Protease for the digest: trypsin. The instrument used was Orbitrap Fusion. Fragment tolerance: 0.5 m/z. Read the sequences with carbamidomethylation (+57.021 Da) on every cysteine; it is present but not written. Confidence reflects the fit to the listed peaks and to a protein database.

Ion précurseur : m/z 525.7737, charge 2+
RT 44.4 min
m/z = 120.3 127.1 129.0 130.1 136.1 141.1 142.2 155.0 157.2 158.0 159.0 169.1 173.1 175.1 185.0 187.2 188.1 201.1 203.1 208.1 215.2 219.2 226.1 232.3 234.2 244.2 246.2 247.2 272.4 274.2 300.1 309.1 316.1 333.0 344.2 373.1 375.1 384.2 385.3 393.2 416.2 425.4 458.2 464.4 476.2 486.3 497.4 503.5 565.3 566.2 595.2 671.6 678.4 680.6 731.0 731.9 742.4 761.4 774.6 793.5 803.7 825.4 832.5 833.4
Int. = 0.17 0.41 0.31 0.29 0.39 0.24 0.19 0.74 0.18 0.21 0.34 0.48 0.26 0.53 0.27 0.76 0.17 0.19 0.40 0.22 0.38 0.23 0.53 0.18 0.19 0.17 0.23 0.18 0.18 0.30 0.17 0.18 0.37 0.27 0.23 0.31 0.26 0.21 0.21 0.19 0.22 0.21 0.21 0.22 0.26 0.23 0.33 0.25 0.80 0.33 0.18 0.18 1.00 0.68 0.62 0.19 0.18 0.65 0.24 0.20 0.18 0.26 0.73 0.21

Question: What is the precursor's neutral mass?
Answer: Result 1049.533 Da; calc: (m/z − 1.00728) × 2.

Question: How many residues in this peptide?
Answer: Its length is 10 residues.

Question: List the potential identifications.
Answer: GPAM(ox)ITAFAR (very strong, 99%)

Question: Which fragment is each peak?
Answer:
- y1 +R, 175.1
- y2 +A, 246.2
- y3 +F, 393.2
- y4 +A, 464.4
- y5 +T, 565.3
- y6 +I, 678.4
- y7 +M(ox), 825.4
- y9²⁺ +PA, 497.4
- b2 +GP, 155.0
- b3 +A, 226.1
- b4 +M(ox), 373.1
- b5 +I, 486.3
- y1-H2O, 157.2
- b3-H2O, 208.1
- a2, 127.1
- y5+i, 566.2